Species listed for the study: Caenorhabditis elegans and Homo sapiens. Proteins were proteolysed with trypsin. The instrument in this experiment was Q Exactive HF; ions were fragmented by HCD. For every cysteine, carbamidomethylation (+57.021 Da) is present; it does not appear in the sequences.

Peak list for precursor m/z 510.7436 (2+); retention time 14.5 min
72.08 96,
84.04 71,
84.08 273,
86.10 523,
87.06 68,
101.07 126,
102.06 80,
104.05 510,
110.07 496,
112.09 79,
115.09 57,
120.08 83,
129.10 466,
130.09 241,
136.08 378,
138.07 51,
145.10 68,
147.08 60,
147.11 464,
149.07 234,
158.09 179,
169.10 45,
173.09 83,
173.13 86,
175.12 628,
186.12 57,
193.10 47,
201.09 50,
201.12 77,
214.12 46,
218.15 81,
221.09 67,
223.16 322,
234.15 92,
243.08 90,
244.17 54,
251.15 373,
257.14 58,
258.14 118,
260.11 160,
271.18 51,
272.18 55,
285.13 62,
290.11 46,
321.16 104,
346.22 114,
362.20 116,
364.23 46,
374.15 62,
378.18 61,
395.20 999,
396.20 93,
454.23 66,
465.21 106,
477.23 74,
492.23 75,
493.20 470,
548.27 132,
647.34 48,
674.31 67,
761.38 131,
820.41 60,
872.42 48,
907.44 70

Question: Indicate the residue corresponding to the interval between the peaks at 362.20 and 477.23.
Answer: Spacing 115.03 -> aspartate (D), residue mass 115.03.

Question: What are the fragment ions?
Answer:
  147.11 y1
  362.20 y3
  477.23 y4
  548.27 y5
  647.34 y6
  761.38 y7
  260.11 b2
  374.15 b3
  129.10 y1-H2O
  130.09 y1-NH3
  258.14 y2-NH3
  872.42 y8-NH3
  243.08 b2-NH3
  72.08 Imm-V
  84.04 Imm-Q-NH3
  84.08 Imm-K-NH3
  87.06 Imm-N
  101.07 Imm-Q
  104.05 Imm-M

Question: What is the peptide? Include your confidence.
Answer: MQNVADSQK
Certainty: almost certain, 99%

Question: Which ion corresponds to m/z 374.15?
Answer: m/z 374.15, ion b3, the first 3 residues (MQN), charge 1+.

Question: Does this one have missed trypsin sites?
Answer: No site was missed.

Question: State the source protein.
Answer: Maestro heat-like repeat-containing protein family member 1 homolog (hpo-27, K8ERU3, Caenorhabditis elegans), residues 392 to 400.

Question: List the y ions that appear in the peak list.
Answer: y1, y3, y4, y5, y6 and y7.